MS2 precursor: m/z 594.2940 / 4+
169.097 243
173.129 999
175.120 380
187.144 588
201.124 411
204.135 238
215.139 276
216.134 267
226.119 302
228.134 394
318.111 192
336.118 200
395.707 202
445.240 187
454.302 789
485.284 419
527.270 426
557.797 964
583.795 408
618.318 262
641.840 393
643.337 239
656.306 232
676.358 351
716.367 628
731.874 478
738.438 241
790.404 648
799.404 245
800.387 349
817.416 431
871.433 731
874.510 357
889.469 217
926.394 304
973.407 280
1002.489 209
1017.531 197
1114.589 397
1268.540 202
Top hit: SIYGDAEVQEPAPSLTPSRGDGK [0.90]
Modifications: none
Precursor error: +0.9 ppm
Bond coverage: 7 of 22
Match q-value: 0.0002
Protein: MISP family member 3 (Misp3, A0A087WQ89)
Position in protein: 166-188
Order not fixed by the main ion series: S1-I2, Y3-E10, P11-A12, S14-L15, P17-D21, G22-K23
Matched peaks: [(204.135, "y2"), (716.367, "y7"), (817.416, "y8"), (1017.531, "y10"), (1114.589, "y11"), (557.797, "y11^2+"), (641.840, "y13^2+"), (201.124, "b2"), (799.404, "y8-H2O"), (800.387, "y8-NH3"), (173.129, "a2"), (336.118, "internal YGD")]

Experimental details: Source species: Mus musculus. Conditions of this sample: material: nuclear extract; extract: GFP-trap immunoprecipitate. Digestion protease: trypsin. Measured on Q Exactive HF-X (HCD).